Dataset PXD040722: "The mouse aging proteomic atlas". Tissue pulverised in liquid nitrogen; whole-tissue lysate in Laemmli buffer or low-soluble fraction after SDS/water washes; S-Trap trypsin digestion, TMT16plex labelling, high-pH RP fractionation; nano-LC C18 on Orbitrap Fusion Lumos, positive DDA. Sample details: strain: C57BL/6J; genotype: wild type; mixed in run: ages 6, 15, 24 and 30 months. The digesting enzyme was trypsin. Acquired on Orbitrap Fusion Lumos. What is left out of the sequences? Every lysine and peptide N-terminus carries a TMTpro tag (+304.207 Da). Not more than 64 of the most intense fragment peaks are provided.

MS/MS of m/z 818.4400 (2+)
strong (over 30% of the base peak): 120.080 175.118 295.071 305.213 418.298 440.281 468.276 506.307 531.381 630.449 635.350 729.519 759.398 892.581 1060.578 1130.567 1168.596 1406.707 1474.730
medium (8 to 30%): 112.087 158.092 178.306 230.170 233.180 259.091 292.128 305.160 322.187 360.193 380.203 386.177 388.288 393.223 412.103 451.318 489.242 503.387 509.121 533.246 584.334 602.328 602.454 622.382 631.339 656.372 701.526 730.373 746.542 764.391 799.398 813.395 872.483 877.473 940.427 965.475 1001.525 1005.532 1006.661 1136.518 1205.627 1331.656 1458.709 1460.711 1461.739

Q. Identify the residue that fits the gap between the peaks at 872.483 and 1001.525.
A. The separation is 129.042, consistent with glutamate (E) at residue mass 129.043.

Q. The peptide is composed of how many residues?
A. Length: 10 residues.

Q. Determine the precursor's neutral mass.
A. 1634.865 Da, from (m/z − 1.00728) × 2.

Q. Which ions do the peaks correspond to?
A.
| m/z | ion |
|---|---|
| 175.118 | y1 |
| 322.187 | y2 |
| 393.223 | y3 |
| 506.307 | y4 |
| 635.350 | y5 |
| 764.391 | y6 |
| 877.473 | y7 |
| 1005.532 | y8 |
| 1168.596 | y9 |
| 468.276 | b1 |
| 631.339 | b2 |
| 759.398 | b3 |
| 872.483 | b4 |
| 1001.525 | b5 |
| 1130.567 | b6 |
| 158.092 | y1-NH3 |
| 305.160 | y2-NH3 |
| 440.281 | a1 |
| 112.087 | Imm-R-NH3 |
| 120.080 | Imm-F |
| 305.213 | intact tag |

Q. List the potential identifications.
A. YYQLEELAFR
Confidence: 99%

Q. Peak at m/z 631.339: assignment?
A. Assignment for m/z 631.339: b2, i.e. the first 2 residues (YY), charge 1+.